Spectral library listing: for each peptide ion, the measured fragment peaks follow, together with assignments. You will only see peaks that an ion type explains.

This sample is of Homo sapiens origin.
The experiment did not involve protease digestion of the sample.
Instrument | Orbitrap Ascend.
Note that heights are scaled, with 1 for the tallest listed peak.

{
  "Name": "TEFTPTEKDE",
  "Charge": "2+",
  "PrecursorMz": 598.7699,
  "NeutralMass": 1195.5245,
  "mass_to_charge": [120.08, 130.05, 148.06, 181.10, 199.11, 203.10, 213.09, 221.13, 231.10, 231.11, 240.13, 249.12, 258.14, 263.09, 310.14, 328.15, 359.19, 359.67, 360.16, 378.17, 391.18, 410.19, 429.20, 451.22, 456.25, 461.20, 474.22, 479.21, 502.22, 520.23, 571.27, 589.76, 603.26, 621.27, 700.32, 718.33, 788.35, 801.37, 819.38, 948.43, 966.44, 1031.47, 1049.48, 1095.48],
  "ab": [0.10, 0.01, 0.01, 0.01, 0.02, 0.48, 0.02, 0.08, 0.50, 0.02, 0.06, 0.12, 0.01, 0.03, 0.03, 0.04, 0.01, 0.12, 0.03, 0.14, 0.12, 0.01, 0.01, 0.01, 0.11, 0.04, 0.01, 0.08, 0.02, 0.06, 0.08, 0.08, 0.01, 0.06, 0.09, 1.00, 0.01, 0.09, 0.38, 0.22, 0.54, 0.01, 0.02, 0.01],
  "assignment": ["imm. F", "y1-H2O", "y1", "internal TP-H2O", "internal TP", "a2", "b2-H2O", "internal FT-CO", "b2", "internal FT-H2O", "internal EK-H2O", "internal FT", "internal EK", "y2", "internal PTE-H2O", "internal PTE", "internal TEK", "y6^2", "b3-H2O", "b3", "y3", "y7^2", "internal TPTE", "a4", "internal PTEK", "b4-H2O", "internal TEKD", "b4", "y4-H2O", "y4", "internal PTEKD", "precursor-H2O^2", "y5-H2O", "y5", "y6-H2O", "y6", "b7-H2O", "y7-H2O", "y7", "y8-H2O", "y8", "b9-H2O", "b9", "y9"]
}
Probability: 99%

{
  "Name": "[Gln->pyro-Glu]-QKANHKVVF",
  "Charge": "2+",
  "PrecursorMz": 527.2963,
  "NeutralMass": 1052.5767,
  "mass_to_charge": [110.07, 120.08, 166.09, 222.12, 223.11, 240.13, 265.15, 293.16, 311.17, 345.69, 436.24, 562.27, 629.38, 673.34, 690.36, 771.43, 789.44, 860.51, 888.50, 1053.59],
  "ab": [0.01, 0.07, 0.05, 0.03, 0.02, 0.02, 0.09, 0.02, 0.02, 0.02, 0.05, 0.07, 0.02, 0.02, 0.04, 0.15, 0.24, 0.21, 0.73, 1.00],
  "assignment": ["imm. H", "imm. F", "y1", "b2-H2O", "b2-NH3", "b2", "y2", "b3-H2O", "b3", "b6^2", "b8-NH3^2", "b5", "y5", "b6-NH3", "b6", "b7-H2O", "b7", "a8", "b8", "precursor"]
}
Probability: 99%

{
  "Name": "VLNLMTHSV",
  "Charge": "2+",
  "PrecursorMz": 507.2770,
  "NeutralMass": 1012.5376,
  "mass_to_charge": [110.07, 185.17, 200.14, 205.12, 211.12, 213.16, 225.10, 228.13, 239.11, 324.17, 326.15, 327.20, 341.22, 342.18, 352.14, 359.18, 370.15, 412.29, 425.21, 440.29, 443.23, 457.19, 457.74, 460.22, 483.24, 498.76, 556.25, 574.27, 669.34, 687.35, 801.39, 896.47, 897.46, 914.48],
  "ab": [0.04, 0.69, 0.10, 0.02, 0.01, 0.18, 0.02, 0.08, 0.08, 0.06, 0.02, 0.18, 0.02, 0.22, 0.02, 0.02, 0.03, 0.03, 0.06, 0.02, 0.19, 0.04, 0.01, 0.01, 0.03, 0.01, 0.04, 0.28, 0.04, 0.22, 1.00, 0.03, 0.04, 0.25],
  "assignment": ["imm. H", "a2", "internal LN-CO", "y2", "internal TH-CO", "b2", "internal HS", "internal LN", "internal TH", "y3-H2O", "internal THS", "b3", "internal LNL", "y3", "internal MTH-H2O", "internal NLM", "internal MTH", "a4", "y4-H2O", "b4", "y4", "internal MTHS", "y8^2", "internal NLMT", "internal LMTH", "precursor-NH3^2", "y5-H2O", "y5", "y6-H2O", "y6", "y7", "b8", "y8-NH3", "y8"]
}
Probability: 99%

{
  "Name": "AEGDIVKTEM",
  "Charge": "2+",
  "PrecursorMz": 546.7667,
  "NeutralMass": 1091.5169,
  "mass_to_charge": [173.09, 201.09, 240.10, 258.11, 373.14, 508.24, 607.31, 696.36, 720.40, 835.43],
  "ab": [1.00, 0.51, 0.06, 0.05, 0.09, 0.20, 0.20, 0.06, 0.07, 0.07],
  "assignment": ["a2", "b2", "b3-H2O", "b3", "b4", "y4", "y5", "b7-NH3", "y6", "y7"]
}
Probability: 99%

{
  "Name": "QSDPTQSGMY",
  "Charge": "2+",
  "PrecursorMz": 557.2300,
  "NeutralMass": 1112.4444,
  "mass_to_charge": [136.08, 171.11, 181.10, 182.08, 198.09, 199.07, 199.11, 216.10, 255.11, 273.12, 276.10, 309.16, 313.12, 314.10, 327.17, 331.13, 404.16, 414.20, 442.19, 457.18, 471.22, 511.21, 512.20, 529.23, 567.23, 585.24, 602.26, 639.28, 640.26, 657.29, 726.31, 727.29, 744.32, 765.32, 766.30, 783.33, 784.32, 801.34, 914.37, 915.36, 932.38],
  "ab": [0.59, 0.03, 0.03, 0.80, 0.05, 0.04, 0.03, 0.05, 0.03, 0.02, 0.04, 0.12, 0.24, 0.02, 0.18, 0.07, 0.03, 0.05, 0.04, 0.07, 0.04, 0.18, 0.09, 0.12, 0.04, 0.04, 0.05, 0.28, 0.05, 0.12, 0.43, 0.04, 0.08, 0.07, 0.18, 0.71, 0.22, 1.00, 0.19, 0.19, 0.43],
  "assignment": ["imm. Y", "internal PT-CO", "internal PT-H2O", "y1", "b2-H2O", "b2-NH3", "internal PT", "b2", "internal QSG-H2O", "internal QSG", "internal SGM", "internal PTQ-H2O", "y2", "b3-NH3", "internal PTQ", "b3", "internal QSGM", "internal PTQS", "internal DPTQ", "y4", "internal PTQSG", "b5-H2O", "b5-NH3", "b5", "y5-H2O", "y5", "internal PTQSGM", "b6-H2O", "b6-NH3", "b6", "b7-H2O", "b7-NH3", "b7", "y7-H2O", "y7-NH3", "y7", "b8-NH3", "b8", "b9-H2O", "b9-NH3", "b9"]
}
Probability: 99%